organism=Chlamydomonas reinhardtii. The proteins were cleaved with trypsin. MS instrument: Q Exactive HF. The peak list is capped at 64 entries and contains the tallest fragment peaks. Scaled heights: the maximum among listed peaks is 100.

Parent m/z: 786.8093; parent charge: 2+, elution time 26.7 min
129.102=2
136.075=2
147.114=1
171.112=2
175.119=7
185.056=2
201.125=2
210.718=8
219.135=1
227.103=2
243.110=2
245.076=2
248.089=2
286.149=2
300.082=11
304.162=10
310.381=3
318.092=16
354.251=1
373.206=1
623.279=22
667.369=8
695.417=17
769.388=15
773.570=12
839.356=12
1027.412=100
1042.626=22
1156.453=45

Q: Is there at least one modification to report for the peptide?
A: None.

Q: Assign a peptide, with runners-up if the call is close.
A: DSDVEGMTDGFDER [99%]

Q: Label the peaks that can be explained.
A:
- 175.119: y1
- 185.056: b2-H2O
- 245.076: internal-DE
- 286.149: y2-H2O
- 300.082: b3-H2O
- 304.162: y2
- 318.092: b3
- 623.279: y5
- 839.356: y7
- 1027.412: y9
- 1156.453: y10

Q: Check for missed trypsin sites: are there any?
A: There are none.

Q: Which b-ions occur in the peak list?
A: b3.

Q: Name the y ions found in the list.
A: y1, y2, y5, y7, y9 and y10.

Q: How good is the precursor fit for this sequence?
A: That is an error of -0.3 ppm, since the calculated m/z is 786.8096.